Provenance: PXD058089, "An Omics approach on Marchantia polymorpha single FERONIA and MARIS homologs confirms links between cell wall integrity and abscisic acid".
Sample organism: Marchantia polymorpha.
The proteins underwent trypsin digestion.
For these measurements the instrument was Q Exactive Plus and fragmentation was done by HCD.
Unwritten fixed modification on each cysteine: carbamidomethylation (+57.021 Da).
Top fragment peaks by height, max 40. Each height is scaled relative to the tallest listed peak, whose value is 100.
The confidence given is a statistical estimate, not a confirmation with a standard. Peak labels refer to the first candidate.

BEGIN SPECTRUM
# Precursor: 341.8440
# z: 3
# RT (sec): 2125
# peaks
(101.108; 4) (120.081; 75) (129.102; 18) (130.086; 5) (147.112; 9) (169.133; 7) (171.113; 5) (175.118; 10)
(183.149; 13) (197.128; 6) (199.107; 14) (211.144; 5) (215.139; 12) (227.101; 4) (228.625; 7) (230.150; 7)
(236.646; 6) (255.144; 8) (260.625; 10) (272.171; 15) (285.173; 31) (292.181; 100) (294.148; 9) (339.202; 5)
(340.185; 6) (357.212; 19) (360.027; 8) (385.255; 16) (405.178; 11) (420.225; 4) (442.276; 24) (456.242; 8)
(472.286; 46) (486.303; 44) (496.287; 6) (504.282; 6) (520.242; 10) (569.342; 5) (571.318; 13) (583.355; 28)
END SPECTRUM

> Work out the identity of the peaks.
147.112 (y1) | 294.148 (y2) | 520.242 (y4) | 260.625 (y4(2+)) | 357.212 (b3) | 504.282 (b4) | 129.102 (y1-H2O) | 130.086 (y1-NH3) | 230.150 (y2-CH4SO) | 405.178 (y3-H2O) | 456.242 (y4-CH4SO) | 228.625 (y4-CH4SO(2+)) | 339.202 (b3-H2O) | 340.185 (b3-NH3) | 101.108 (a1) | 120.081 (Imm-F)

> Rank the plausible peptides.
KLDFPEM[Oxidation]K
ID confidence: confident, 99%

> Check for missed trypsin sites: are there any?
Yes, 1; the enzyme did not cut after K1.